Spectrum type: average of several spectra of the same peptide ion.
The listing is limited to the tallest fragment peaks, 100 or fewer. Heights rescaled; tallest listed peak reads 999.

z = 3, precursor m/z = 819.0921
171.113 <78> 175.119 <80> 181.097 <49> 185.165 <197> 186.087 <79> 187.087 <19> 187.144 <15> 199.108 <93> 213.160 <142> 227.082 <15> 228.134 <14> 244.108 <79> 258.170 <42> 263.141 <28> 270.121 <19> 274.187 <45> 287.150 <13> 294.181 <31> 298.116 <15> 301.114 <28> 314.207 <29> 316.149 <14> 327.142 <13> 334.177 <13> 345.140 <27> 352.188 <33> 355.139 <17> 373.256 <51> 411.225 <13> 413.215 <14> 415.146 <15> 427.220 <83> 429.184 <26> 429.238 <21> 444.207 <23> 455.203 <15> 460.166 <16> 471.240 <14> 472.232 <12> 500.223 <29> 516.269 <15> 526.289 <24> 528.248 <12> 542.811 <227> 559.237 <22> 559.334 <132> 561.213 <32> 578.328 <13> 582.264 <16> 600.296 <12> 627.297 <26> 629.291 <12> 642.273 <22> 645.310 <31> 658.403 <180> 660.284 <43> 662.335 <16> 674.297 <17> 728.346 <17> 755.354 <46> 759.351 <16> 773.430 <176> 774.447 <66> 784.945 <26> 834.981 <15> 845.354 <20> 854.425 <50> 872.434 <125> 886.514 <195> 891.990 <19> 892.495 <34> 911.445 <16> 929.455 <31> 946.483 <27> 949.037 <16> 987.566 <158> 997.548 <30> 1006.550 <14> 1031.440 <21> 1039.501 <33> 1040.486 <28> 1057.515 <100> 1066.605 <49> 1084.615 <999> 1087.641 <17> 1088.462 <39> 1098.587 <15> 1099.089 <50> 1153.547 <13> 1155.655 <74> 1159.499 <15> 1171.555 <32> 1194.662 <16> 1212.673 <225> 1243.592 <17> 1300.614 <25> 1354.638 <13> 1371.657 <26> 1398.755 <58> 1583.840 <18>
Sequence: VLTDSEQVGQWGAPTLDVWVVR
Assignment confidence: very strong, 99%
Modifications: none; Molecular formula: C111H171N29O34; Intensity explained: 80%; Backbone bonds with an ion: 19 of 21; Protein's organism: Escherichia coli; Order not fixed by the main ion series: V1-L2, Q7-V8
Peak assignments:
1084.615	y9
542.811	y9++
1212.673	y11
185.165	a2
886.514	y7
658.403	y5
773.430	y6
987.566	y8
213.160	b2
559.334	y4
872.434	b8
1057.515	b10
199.108	PT internal
427.220	PTLD internal
175.119	y1
186.087	GQ internal
244.108	WG internal
171.113	PT-CO internal
1155.655	y10
1398.755	y12
373.256	y3
854.425	b8-H2O
181.097	PT-H2O internal
1066.605	y9-H2O
755.354	b7-H2O
274.187	y2
1039.501	b10-H2O
929.455	b9
645.310	b6
314.207	b3
1040.486	b10-NH3
345.140	SEQ internal
627.297	b6-H2O
1371.657	b13
429.184	GQWG internal
1300.614	b12
526.289	PTLDV internal
444.207	SEQV internal
429.238	b4
187.087	GQ internal isotope
1583.840	y14
1243.592	b11
460.166	DSEQ internal
1194.662	y11-H2O
911.445	b9-H2O
516.269	b5
471.240	VGQW internal
228.134	QV internal
413.215	QVGQ internal
411.225	b4-H2O
1354.638	b13-NH3
578.328	y10++

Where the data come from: organism=Escherichia coli. MS/MS fragmentation: HCD.